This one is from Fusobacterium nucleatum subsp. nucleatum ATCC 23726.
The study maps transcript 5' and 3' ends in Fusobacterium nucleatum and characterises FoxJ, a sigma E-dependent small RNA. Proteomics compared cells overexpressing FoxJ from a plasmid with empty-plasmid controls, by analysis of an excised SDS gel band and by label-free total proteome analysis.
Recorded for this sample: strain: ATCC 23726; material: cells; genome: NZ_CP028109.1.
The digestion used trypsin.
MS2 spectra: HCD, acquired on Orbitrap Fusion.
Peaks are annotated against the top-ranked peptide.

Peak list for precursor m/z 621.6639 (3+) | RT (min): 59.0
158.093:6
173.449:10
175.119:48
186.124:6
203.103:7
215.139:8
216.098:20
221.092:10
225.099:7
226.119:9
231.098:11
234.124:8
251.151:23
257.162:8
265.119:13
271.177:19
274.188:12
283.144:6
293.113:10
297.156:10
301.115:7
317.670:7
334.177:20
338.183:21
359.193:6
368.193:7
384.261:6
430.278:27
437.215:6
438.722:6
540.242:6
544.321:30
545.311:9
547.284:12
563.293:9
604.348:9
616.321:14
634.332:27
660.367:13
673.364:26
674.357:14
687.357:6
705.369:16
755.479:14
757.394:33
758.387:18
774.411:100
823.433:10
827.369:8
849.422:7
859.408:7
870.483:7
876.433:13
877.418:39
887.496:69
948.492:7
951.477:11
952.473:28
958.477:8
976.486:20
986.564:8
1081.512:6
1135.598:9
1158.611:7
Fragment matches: y1-NH3 = 158.093, y1 = 175.119, int. TE-CO = 203.103, int. IT = 215.139, int. HS = 225.099, int. PAG = 226.119, int. TE = 231.098, b2 = 251.151, y2-NH3 = 257.162, y2 = 274.188, int. PAGA = 297.156, int. ENG = 301.115, b7^2 = 317.670, b3 = 338.183, int. PAGAA = 368.193, y4 = 430.278, y5 = 544.321, b6 = 563.293, b7-H2O = 616.321, b7 = 634.332, y6 = 673.364, b8-H2O = 687.357, b8 = 705.369, y7 = 774.411, a10 = 849.422, b10-H2O = 859.408, b10 = 877.418, y8 = 887.496, a11 = 948.492, b11-H2O = 958.477, b11 = 976.486, y9 = 986.564, y11 = 1158.611
Call: IHSPAGAAN[+0.9840]GVITENGVVR
ID confidence: 0.90
PTMs: deamidation on N9 | Molecular formula: C79H131N25O27 | Explained intensity: 63% | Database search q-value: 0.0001 | From protein: Autotransporter domain-containing protein (HMPREF0397_1624, D5REI9) | Location: 1786-1804 | Protein's organism: Fusobacterium nucleatum | Order not fixed by the main ion series: I1-H2, P4-G6, N9-G10, G16-V17